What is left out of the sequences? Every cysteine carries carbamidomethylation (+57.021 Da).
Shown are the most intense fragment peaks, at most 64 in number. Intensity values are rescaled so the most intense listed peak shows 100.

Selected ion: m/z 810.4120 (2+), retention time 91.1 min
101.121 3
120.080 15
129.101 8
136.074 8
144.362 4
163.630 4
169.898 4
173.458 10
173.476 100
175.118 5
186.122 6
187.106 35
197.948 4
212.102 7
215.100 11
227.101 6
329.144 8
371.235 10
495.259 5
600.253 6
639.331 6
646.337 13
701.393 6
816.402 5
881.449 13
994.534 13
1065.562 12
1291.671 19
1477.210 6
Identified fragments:
mz,ion
129.101,y1-H2O
136.074,imm(Y)
187.106,a2
215.100,b2
329.144,b3
639.331,y5
646.337,y11++
881.449,y7
994.534,y8
1065.562,y9
1291.671,y11
Call: DVNPEALEILESYK - strong
Chemical formula: C72H114N16O26; Precursor error: +0.3 ppm; Backbone bonds with an ion: 6 of 13; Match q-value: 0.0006; Neutral mass: 1618.809 Da; Residues the ladder does not order: D1-V2, P4-E5, E8-I9, L10-K14

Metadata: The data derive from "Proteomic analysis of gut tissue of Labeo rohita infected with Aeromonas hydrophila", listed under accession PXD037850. Sample: Labeo rohita. Sample conditions: material: intestine tissue; treatment: vehicle (PBS injection); time: 48 hours post infection. The proteins underwent trypsin digestion. The mass spectrometer used was Orbitrap Fusion, with HCD as the fragmentation method.